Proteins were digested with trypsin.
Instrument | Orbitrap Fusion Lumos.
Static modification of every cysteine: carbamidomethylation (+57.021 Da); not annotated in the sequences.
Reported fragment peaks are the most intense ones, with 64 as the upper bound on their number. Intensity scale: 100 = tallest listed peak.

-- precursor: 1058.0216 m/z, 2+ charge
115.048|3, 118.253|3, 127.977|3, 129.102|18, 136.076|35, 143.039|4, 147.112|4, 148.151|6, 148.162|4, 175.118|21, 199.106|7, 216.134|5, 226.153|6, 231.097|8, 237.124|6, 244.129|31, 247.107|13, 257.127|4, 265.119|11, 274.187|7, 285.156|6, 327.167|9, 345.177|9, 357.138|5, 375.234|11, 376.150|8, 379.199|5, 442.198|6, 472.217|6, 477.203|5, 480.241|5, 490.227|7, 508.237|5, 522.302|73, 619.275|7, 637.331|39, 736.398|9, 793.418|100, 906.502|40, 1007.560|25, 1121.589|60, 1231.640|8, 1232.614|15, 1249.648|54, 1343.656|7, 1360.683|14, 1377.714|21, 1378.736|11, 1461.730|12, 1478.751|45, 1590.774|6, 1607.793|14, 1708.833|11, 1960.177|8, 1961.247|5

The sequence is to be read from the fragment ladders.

With m/z 1058.0216 and charge 2+, the precursor has a neutral mass of 2114.029 Da.

y ions: C-terminus first, starting mass water plus a proton (19.018):
y1 175.118: +156.100 = R
y2 274.187: +99.069 = V
y3 375.234: +101.047 = T
y4 522.302: +147.068 = F
y5 637.331: +115.029 = D
y6 736.398: +99.067 = V
y7 793.418: +57.020 = G
y8 906.502: +113.084 = L/I
y9 1007.560: +101.058 = T
y10 1121.589: +114.029 = N
y11 1249.648: +128.059 = Q
y12 1377.714: +128.066 = Q
y13 1478.751: +101.037 = T
y14 1607.793: +129.042 = E
y15 1708.833: +101.040 = T
Interval from the last y ion to the full peptide (MH+): 406.20 = a gap that this step does not resolve

b series (read from the N-terminus; start 1.007, a proton):
b? 244.129: +243.122 = tentatively D + K, or R + S, order unknown
b? 508.237: +264.108 = tentatively T + Y, order unknown

b 244.129 plus y 1708.833 differs from the neutral mass plus two protons by 163.08 = Y

Putting the steps together: <gap 243.122>YTETQQNTLGVDFTVR. This is not a full sequence. Read L as L or I.

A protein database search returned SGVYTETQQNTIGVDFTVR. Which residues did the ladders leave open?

243.122 Da is SGV, whose residues add up to 243.122.
Its calculated mass is 2114.028 Da, and the precursor gives 2114.029.

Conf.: secure, 99%
Annotation: 136.08 (imm Y); 175.12 (y1); 216.13 (a3); 231.10 (internal TE); 237.12 (internal YT-CO); 244.13 (b3); 247.11 (internal YT-H2O); 265.12 (internal YT); 274.19 (y2); 375.23 (y3); 472.22 (internal TQQN); 480.24 (a5); 490.23 (b5-H2O); 508.24 (b5); 522.30 (y4); 619.28 (b6-H2O); 637.33 (y5); 736.40 (y6); 793.42 (y7); 906.50 (y8); 1007.56 (y9); 1121.59 (y10); 1231.64 (y11-H2O); 1232.61 (y11-NH3); 1249.65 (y11); 1360.68 (y12-NH3); 1377.71 (y12); 1461.73 (y13-NH3); 1478.75 (y13); 1590.77 (y14-NH3); 1607.79 (y14); 1708.83 (y15)